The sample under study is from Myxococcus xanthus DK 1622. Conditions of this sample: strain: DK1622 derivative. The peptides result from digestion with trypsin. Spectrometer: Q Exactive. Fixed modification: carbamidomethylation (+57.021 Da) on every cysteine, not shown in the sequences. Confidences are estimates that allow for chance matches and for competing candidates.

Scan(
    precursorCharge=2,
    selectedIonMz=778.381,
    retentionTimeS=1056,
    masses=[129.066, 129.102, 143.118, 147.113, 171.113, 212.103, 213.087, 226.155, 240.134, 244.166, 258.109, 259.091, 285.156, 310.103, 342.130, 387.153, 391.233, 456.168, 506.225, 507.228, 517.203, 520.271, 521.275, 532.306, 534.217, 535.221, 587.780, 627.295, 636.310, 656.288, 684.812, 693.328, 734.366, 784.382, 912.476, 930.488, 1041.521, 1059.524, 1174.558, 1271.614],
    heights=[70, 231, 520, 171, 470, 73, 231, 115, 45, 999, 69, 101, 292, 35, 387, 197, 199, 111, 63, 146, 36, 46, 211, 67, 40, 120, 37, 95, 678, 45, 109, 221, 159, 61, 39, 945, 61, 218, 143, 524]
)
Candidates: {"GINPDEPVSDEQKK": "confident, 99%"}
Modified residues: none
Theoretical neutral mass: 1554.7526 Da
Matched intensity: 69%
Backbone bonds with an ion: 8 of 13
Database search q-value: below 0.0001
Protein: Glycerol-3-phosphate acyltransferase (MXAN_3288, Q1D786)
Neutral mass: 1554.747 Da
Peaks accounted for:
ion	m/z
y1-H2O	129.102
a2	143.118
y1	147.113
b2	171.113
internal NP	212.103
internal PD	213.087
internal EQ	258.109
b3	285.156
internal PDE	342.130
y4	532.306
y10^2+	587.780
y11-H2O^2+	627.295
y11^2+	636.310
internal PVSDEQ	656.288
y12-NH3^2+	684.812
y12^2+	693.328
y6	734.366
y8-H2O	912.476
y8	930.488
y9-H2O	1041.521
y9	1059.524
y10	1174.558
y11	1271.614